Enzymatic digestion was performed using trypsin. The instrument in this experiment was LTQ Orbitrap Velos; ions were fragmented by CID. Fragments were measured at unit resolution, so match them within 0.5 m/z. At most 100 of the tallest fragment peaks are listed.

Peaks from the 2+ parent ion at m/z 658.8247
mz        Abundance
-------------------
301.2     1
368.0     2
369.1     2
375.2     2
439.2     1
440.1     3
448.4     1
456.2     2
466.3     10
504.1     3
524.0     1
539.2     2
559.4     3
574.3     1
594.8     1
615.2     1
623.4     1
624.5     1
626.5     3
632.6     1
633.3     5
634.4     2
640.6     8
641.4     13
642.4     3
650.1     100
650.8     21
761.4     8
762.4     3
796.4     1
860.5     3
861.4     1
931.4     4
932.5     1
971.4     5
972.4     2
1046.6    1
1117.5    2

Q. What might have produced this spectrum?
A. QAADAVKEEAER [99%]

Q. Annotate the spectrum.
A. 375.2 (y3) | 504.1 (y4) | 633.3 (y5) | 761.4 (y6) | 860.5 (y7) | 931.4 (y8) | 466.3 (y8(2+)) | 559.4 (y10(2+)) | 368.0 (b4-H2O) | 369.1 (b4-NH3) | 440.1 (b5-NH3) | 650.1 (precursor-H2O(2+)) | 650.8 (precursor-NH3(2+)) | 634.4 (y5+i) | 762.4 (y6+i) | 861.4 (y7+i) | 932.5 (y8+i)